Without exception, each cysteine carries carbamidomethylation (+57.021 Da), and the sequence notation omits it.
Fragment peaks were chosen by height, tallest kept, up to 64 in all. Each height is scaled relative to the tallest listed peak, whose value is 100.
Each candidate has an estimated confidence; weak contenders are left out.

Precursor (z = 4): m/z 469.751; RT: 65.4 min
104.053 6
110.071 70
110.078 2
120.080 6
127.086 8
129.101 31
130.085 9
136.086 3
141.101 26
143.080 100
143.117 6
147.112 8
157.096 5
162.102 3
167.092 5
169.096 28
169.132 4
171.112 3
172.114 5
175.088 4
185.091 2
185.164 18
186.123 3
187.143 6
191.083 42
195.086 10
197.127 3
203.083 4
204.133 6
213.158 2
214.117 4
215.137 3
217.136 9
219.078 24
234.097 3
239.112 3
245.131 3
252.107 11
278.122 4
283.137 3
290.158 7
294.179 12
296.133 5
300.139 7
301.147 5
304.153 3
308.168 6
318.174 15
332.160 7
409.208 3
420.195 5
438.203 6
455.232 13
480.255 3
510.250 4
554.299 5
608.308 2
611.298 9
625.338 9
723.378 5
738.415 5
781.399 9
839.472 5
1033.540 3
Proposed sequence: SMIVPAMLGHTIAVHNGK [99%]
Molecular formula: C82H138N24O22S2
Explained intensity: 46%
Bonds covered: 12 of 17
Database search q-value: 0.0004
Source protein: Small ribosomal subunit protein uS19 (rpsS, Q9L0D6)
Residues: 38-55
Observed mass: 1874.975 Da
Residues the ladder does not order: S1-M2, P5-L8, G9-H10
Interpreted peaks:
104.053 6 immonium M
110.071 70 immonium H
110.078 2 ?
120.080 6 ?
127.086 8 ?
129.101 31 y1-H2O+
130.085 9 y1-NH3+
136.086 3 ?
141.101 26 ?
143.080 100 ?
143.117 6 ?
147.112 8 y1+
157.096 5 ?
162.102 3 ?
167.092 5 ?
169.096 28 ?
169.132 4 ?
171.112 3 ?
172.114 5 ?
175.088 4 ?
185.091 2 ?
185.164 18 ?
186.123 3 y2-H2O+
187.143 6 ?
191.083 42 a2+
195.086 10 ?
197.127 3 ?
203.083 4 ?
204.133 6 y2+
213.158 2 ?
214.117 4 ?
215.137 3 ?
217.136 9 ?
219.078 24 b2+
234.097 3 ?
239.112 3 ?
245.131 3 ?
252.107 11 ?
278.122 4 internal GHT-H2O
283.137 3 ?
290.158 7 ?
294.179 12 ?
296.133 5 internal GHT
300.139 7 ?
301.147 5 y3-NH3+
304.153 3 ?
308.168 6 internal LGH
318.174 15 y3+
332.160 7 b3+
409.208 3 ?
420.195 5 ?
438.203 6 y4-NH3+
455.232 13 y4+
480.255 3 y9-NH3++
510.250 4 b10-H2O++
554.299 5 y5+
608.308 2 y6-NH3+
611.298 9 ?
625.338 9 y6+
723.378 5 y14++
738.415 5 y7+
781.399 9 ?
839.472 5 y8+
1033.540 3 y10+

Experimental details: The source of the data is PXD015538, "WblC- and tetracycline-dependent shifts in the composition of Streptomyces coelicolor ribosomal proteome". This one is from Streptomyces coelicolor A3(2). Sample details: strain: A3(2); material: 70S ribosome fraction; genotype: wblC deletion mutant; treatment: tetracycline; dose: 0.25 µg/ml; time: 2 h. Digest: trypsin. Spectra were acquired by HCD fragmentation; the instrument was Q Exactive.